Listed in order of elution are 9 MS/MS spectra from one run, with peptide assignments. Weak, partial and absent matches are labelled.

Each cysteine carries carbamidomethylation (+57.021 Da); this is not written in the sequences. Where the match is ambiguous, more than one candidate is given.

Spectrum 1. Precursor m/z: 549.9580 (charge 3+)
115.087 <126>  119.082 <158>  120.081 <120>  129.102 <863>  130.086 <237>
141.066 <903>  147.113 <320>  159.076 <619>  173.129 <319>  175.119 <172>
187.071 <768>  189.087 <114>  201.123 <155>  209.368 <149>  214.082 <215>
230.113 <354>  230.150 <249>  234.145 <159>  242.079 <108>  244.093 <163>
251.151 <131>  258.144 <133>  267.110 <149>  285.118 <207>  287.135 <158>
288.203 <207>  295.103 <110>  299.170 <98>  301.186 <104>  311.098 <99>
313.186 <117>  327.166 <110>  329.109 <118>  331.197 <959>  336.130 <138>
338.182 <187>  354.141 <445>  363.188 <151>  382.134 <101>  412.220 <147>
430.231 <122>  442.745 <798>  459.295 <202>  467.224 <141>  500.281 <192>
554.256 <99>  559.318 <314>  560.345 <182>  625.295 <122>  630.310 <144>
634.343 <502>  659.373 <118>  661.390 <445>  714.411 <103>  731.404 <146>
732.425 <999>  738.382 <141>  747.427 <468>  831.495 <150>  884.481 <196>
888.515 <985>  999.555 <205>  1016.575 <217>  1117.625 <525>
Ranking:
#1 ADGSSITQGVATTKPSK - medium
Assignments: y7 732.425, y9 888.515, y3 331.197, y1-18 129.102, b2 187.071, a2 159.076, y11 1117.625, y6 661.390, internal TQ 230.113, y1 147.113, internal SI-28 173.129, y11(2+) 559.318, y4(2+) 230.150, y1-17 130.086, y10 1016.575, y10-17 999.555, y4 459.295, y10-17(2+) 500.281, y5 560.345, b3 244.093, y2 234.145, internal TQG 287.135, internal SI 201.123, y8 831.495, y15(2+) 731.404, internal SITQ 430.231, y13(2+) 659.373, y3-18 313.186, y7-18 714.411

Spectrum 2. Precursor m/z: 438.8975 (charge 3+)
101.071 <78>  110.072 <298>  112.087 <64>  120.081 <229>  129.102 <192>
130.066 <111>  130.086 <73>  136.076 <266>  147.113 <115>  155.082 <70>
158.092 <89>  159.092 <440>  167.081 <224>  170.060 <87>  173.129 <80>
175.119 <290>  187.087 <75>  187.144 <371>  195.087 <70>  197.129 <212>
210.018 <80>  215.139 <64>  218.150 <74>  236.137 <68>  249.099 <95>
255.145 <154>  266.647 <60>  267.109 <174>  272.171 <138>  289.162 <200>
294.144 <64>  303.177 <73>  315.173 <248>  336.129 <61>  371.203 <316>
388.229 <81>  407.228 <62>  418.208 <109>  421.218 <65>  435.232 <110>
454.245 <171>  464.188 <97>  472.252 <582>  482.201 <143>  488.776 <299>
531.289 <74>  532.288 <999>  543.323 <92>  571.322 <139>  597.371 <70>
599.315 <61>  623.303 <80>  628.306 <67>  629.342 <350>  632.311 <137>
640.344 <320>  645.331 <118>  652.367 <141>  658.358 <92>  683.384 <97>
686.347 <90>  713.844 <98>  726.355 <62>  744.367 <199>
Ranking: no confident match

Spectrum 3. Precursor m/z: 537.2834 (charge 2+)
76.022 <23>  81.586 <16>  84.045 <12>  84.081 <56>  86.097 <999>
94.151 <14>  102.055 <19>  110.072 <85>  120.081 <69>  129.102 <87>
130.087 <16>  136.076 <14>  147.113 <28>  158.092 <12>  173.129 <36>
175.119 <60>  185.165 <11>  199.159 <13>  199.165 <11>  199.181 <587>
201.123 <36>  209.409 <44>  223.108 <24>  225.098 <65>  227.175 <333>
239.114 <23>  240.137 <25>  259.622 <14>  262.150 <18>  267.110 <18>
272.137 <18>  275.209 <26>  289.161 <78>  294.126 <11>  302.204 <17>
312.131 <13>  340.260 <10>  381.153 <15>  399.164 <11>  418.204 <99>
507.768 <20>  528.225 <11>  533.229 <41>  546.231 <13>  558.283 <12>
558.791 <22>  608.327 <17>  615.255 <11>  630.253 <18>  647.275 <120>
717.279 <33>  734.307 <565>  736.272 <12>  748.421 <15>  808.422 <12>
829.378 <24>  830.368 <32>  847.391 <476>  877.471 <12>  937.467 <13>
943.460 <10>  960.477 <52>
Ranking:
#1 LLISNDENR - medium
Assignments: imm(L/I) 86.097, a2 199.181, y6 734.307, y7 847.391, b2 227.175, y5 647.275, y3 418.204, y2 289.161, y1 175.119, y8 960.477, y4 533.229, internal IS-28 173.129, internal IS 201.123, y6-17 717.279, y7-17 830.368, y7-18 829.378, imm(E) 102.055, y5-17 630.253, y2-17 272.137, y1-17 158.092, imm(E-18) 84.045, b3 340.260

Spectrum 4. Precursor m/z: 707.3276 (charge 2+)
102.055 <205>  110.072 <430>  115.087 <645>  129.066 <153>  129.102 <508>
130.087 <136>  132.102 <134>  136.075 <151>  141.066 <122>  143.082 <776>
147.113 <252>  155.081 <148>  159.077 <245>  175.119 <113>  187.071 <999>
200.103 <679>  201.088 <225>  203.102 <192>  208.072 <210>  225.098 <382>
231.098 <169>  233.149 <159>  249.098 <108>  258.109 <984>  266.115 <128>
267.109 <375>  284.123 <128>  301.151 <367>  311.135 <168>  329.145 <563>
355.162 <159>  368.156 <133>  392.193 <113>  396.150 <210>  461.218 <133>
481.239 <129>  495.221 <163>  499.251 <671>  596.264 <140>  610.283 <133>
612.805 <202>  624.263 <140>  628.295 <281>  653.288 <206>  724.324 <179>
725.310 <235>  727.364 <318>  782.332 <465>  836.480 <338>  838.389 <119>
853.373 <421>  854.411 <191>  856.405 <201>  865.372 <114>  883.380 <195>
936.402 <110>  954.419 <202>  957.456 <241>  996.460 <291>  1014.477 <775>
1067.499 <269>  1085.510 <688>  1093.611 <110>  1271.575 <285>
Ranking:
#1 AAGEAGTEVEHETL - high
Assignments: internal GE 187.071, internal AGE 258.109, b2 143.082, y9 1014.477, y10 1085.510, b3 200.103, y4 499.251, a2 115.087, b4 329.145, imm(H) 110.072, internal EH 267.109, a4 301.151, y6 727.364, y9-18 996.460, y12 1271.575, y5 628.295, y10-18 1067.499, internal GT 159.077, y8 957.456, internal EA 201.088, internal EHE 396.150, imm(E) 102.055, y7 856.405, internal TE-28 203.102, internal TE 231.098, b4-18 311.135, internal EVEH 495.221, y2 233.149, internal AG 129.066, y1 132.102, internal HET 368.156, y5-18 610.283, y4-18 481.239, internal GT-18 141.066, y7-18 838.389, internal EH-18 249.098

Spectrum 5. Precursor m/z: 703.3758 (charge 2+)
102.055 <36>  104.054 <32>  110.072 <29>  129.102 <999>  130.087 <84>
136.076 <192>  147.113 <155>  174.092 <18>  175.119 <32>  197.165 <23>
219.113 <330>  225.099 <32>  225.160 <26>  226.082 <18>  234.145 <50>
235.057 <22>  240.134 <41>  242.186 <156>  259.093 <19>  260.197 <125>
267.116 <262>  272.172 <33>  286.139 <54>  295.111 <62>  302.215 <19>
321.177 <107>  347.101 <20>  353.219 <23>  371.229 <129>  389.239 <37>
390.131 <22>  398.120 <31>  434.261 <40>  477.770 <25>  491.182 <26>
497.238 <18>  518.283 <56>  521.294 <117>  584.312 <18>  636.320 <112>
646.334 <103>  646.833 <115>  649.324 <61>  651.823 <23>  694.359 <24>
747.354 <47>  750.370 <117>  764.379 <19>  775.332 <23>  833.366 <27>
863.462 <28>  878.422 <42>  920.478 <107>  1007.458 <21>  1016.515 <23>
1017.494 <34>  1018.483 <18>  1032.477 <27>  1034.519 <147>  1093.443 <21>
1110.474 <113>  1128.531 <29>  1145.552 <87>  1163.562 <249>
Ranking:
#1 LKENGLTMEELK as its M+1 isotope - high
Assignments: y1-18 129.102, y10 1163.562, b2 242.186, y1 147.113, y9 1034.519, b3 371.229, y2 260.197, y6 750.370, y11(2+) isotope 646.833, y8 920.478, y11(2+) 646.334, b10 1145.552, y1-17 130.087, y5 649.324, y4 518.283, y3 389.239, imm(E) 102.055, y9-17 1017.494, imm(M) 104.054, b10-17 1128.531, y7 863.462, b2-17 225.160, internal TMEE 491.182, p-17(2+) 694.359, b3-18 353.219, b9 1016.515, internal MEE 390.131

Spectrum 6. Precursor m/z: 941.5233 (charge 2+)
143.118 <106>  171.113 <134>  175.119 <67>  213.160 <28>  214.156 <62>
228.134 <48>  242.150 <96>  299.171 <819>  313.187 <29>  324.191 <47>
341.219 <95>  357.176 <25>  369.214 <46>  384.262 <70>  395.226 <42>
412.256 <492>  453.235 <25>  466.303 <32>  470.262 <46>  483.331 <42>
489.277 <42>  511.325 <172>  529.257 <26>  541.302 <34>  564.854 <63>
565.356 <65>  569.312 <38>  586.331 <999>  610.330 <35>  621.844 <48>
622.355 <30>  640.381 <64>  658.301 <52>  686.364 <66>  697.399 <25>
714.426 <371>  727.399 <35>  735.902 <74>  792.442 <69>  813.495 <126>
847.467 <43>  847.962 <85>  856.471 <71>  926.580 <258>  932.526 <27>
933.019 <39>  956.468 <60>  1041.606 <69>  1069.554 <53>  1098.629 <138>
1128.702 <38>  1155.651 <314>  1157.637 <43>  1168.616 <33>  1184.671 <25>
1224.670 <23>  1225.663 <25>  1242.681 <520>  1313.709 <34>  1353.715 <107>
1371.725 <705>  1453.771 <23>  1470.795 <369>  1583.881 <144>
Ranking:
#1 EVQLVASGGDLVKPGGSLR - medium
Assignments: y6 586.331, y13 1242.681, internal QLVA 412.256, y7 714.426, y12 1155.651, y9 926.580, y11 1098.629, internal VA 171.113, y8 813.495, internal VA-28 143.118, internal QL 242.150, internal VQL 341.219, y10 1041.606, y1 175.119, internal QL-28 214.156, b10 956.468, b11 1069.554, internal VQ 228.134, y13(2+) 621.844, b4 470.262, y5 489.277, p-17(2+) 933.019, b7 727.399, y11-17(2+) 541.302, y14 1313.709, b12 1168.616, b6-18 622.355, internal LV 213.160, p-18(2+) 932.526, y13-17 1225.663, b3 357.176, b4-17 453.235, y13-18 1224.670

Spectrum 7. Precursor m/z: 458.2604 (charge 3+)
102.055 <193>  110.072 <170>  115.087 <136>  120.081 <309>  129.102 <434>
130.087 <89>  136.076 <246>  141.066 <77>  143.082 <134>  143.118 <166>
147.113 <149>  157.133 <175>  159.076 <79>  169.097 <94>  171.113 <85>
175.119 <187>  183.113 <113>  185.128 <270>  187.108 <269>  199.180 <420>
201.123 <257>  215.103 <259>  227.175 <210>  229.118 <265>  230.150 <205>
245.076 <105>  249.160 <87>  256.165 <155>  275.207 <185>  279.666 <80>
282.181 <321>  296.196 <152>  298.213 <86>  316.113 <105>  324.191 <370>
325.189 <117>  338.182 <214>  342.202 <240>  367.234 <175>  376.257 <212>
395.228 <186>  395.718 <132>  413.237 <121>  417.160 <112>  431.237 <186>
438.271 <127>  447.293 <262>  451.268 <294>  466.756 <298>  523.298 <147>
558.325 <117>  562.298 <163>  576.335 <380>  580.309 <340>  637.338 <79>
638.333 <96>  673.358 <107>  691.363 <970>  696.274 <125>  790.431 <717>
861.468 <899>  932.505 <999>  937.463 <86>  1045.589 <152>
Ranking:
#1 VS(fo)LLAAVDEATKK - low
#2 (fo)-VSLLAAVDEATKK - very low
Positional isomers that this scan does not fully resolve.
Assignments, assuming the first: y9 932.505, y6 691.363, y8 861.468, y7 790.431, y1-18 129.102, internal LL-28 199.180, y5 576.335, internal S(fo)LL-18 324.191, y9(2+) 466.756, internal LA 185.128, a2 187.108, internal S(fo)L 229.118, y4 447.293, b2 215.103, internal S(fo)L-28 201.123, internal S(fo)LL 342.202, y3 376.257, internal LL 227.175, internal TK 230.150, imm(E) 102.055, y8(2+) 431.237, y2 275.207, internal LA-28 157.133, internal AV-28 143.118, internal LAA 256.165, y10 1045.589, y1 147.113, y10(2+) 523.298, internal AA-28 115.087, internal AA 143.082, y7(2+) 395.718, internal S(fo)LLA 413.237, y5-18 558.325, internal DEAT 417.160, y6-18 673.358, internal DEA 316.113, internal DE 245.076, y1-17 130.087, internal LLA 298.213, internal AV 171.113, y5-18(2+) 279.666

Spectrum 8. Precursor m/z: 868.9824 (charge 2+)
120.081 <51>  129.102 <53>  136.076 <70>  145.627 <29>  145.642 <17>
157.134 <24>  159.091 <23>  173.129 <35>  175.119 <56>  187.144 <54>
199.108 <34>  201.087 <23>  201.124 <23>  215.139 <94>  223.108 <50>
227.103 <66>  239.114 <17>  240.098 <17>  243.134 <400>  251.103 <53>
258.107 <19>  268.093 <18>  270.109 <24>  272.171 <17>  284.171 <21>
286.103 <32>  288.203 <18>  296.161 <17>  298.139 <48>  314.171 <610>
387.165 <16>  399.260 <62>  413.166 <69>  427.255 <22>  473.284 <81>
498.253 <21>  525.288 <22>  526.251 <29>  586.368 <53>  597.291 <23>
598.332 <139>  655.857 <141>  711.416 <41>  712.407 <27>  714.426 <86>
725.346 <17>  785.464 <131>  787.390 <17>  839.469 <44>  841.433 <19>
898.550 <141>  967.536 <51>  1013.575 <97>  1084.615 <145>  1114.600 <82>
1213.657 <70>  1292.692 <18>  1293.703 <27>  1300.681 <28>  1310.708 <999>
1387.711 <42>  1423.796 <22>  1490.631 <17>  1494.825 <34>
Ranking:
#1 LEALPEADLAQLGQLR - high
Assignments: y12 1310.708, b3 314.171, b2 243.134, y10 1084.615, y12(2+) 655.857, y8 898.550, y11-18(2+) 598.332, y7 785.464, y9 1013.575, a2 215.139, y6 714.426, y4 473.284, y11 1213.657, internal PEAD 413.166, internal PE 227.103, a4 399.260, y1 175.119, y5 586.368, internal PEA 298.139, internal PE-28 199.108, y14 1494.825, internal PEADL 526.251, y12-18 isotope 1293.703, internal EA 201.087, internal PEADLA 597.291, b4 427.255, y13 1423.796, y12-18 1292.692, y2 288.203, b3-18 296.161

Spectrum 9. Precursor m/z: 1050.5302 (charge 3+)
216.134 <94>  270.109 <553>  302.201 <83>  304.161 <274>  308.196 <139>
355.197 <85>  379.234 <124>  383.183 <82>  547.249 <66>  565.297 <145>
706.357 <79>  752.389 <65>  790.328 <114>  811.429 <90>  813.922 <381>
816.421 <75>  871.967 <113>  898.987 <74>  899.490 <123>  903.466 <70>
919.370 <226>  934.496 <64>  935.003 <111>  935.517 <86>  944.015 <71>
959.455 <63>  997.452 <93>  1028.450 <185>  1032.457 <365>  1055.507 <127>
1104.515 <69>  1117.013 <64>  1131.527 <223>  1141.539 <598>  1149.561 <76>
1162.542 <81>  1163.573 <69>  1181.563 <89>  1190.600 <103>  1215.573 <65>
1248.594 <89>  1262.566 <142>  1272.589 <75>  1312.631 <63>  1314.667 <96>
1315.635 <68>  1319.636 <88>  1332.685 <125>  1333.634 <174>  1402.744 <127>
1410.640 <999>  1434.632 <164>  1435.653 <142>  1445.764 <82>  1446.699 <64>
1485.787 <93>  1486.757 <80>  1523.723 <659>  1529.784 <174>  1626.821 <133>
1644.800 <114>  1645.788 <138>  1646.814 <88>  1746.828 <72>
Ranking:
#1 TILQMSLEHHIVTPLTAMVIENEAGDER as its M+2 isotope - fairly high
Assignments: y9 1032.457, y2 304.161, y8 919.370, y10 1131.527, y13 1434.632, y11 1262.566, b12 1402.744, b16-17(2+) 899.490, y7 790.328, y15 1644.800, b17-17(2+) 935.003, b10 1190.600, b13-18 1485.787, b13-17 1486.757, b16-18(2+) 898.987, y5 547.249, b13(2+) 752.389, b17-18(2+) 934.496

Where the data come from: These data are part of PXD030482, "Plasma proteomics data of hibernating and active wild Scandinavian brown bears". The sample was sourced from Ursus arctos arctos. Sample conditions: material: blood plasma (EDTA); extract: 50K MWCO filter permeate. Proteins were proteolysed with trypsin. Instrument used: Q Exactive HF. Fragmentation used: HCD.